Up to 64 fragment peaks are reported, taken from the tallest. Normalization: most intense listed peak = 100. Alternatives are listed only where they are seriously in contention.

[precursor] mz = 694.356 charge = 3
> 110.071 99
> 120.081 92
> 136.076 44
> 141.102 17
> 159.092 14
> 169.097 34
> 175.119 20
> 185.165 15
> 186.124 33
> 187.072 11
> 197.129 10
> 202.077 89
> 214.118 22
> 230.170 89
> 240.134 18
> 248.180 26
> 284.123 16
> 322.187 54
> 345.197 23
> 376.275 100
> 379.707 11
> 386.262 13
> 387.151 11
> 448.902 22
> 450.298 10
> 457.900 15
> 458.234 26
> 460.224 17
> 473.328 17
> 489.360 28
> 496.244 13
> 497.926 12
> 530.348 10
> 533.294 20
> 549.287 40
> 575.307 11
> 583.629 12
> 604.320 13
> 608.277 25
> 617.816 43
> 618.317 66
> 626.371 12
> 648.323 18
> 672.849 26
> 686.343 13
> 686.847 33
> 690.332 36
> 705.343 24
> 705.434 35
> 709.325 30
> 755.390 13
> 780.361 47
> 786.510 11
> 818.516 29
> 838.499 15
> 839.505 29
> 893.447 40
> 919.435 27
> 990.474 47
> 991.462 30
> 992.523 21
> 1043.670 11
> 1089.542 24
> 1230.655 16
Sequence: [TMT6plex]-GVM[Oxidation]N[Deamidated]GVDAVVIATGNDFR (confidence 99%)
Mods: a TMT 6/10/11-plex tag on the N-terminus, oxidation on M3 and deamidation on N4
Molecular formula: C86[13C]4H146N23[15N]O30S
Calculated mass: 2080.0462 Da
Bond coverage: 13 of 17
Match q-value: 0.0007
Observed mass: 2080.046 Da
Fragment assignments:
> 110.071 99 "unknown"
> 120.081 92 "imm(F)"
> 136.076 44 "unknown"
> 141.102 17 "unknown"
> 159.092 14 "unknown"
> 169.097 34 "unknown"
> 175.119 20 "y1"
> 185.165 15 "unknown"
> 186.124 33 "unknown"
> 187.072 11 "unknown"
> 197.129 10 "unknown"
> 202.077 89 "unknown"
> 214.118 22 "unknown"
> 230.170 89 "tag ion"
> 240.134 18 "unknown"
> 248.180 26 "unknown"
> 284.123 16 "unknown"
> 322.187 54 "y2"
> 345.197 23 "unknown"
> 376.275 100 "unknown"
> 379.707 11 "unknown"
> 386.262 13 "b2"
> 387.151 11 "internal-N[Deamidated]GVD"
> 448.902 22 "unknown"
> 450.298 10 "unknown"
> 457.900 15 "unknown"
> 458.234 26 "unknown"
> 460.224 17 "unknown"
> 473.328 17 "unknown"
> 489.360 28 "unknown"
> 496.244 13 "unknown"
> 497.926 12 "unknown"
> 530.348 10 "unknown"
> 533.294 20 "b3"
> 549.287 40 "unknown"
> 575.307 11 "unknown"
> 583.629 12 "unknown"
> 604.320 13 "unknown"
> 608.277 25 "y5"
> 617.816 43 "unknown"
> 618.317 66 "unknown"
> 626.371 12 "unknown"
> 648.323 18 "b4"
> 672.849 26 "unknown"
> 686.343 13 "unknown"
> 686.847 33 "unknown"
> 690.332 36 "unknown"
> 705.343 24 "b5"
> 705.434 35 "unknown"
> 709.325 30 "y6"
> 755.390 13 "unknown"
> 780.361 47 "y7"
> 786.510 11 "unknown"
> 818.516 29 "unknown"
> 838.499 15 "unknown"
> 839.505 29 "unknown"
> 893.447 40 "y8"
> 919.435 27 "b7"
> 990.474 47 "b8"
> 991.462 30 "unknown"
> 992.523 21 "y9"
> 1043.670 11 "unknown"
> 1089.542 24 "b9"
> 1230.655 16 "unknown"

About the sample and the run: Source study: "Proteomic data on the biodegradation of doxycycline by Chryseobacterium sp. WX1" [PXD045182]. The sample comes from Chryseobacterium sp. P567. Conditions of this sample: strain: WX1; material: cells; time: 24 h; medium: doxycycline degradation medium. Proteins were cut into peptides with trypsin. Setup: Orbitrap Exploris 480, HCD.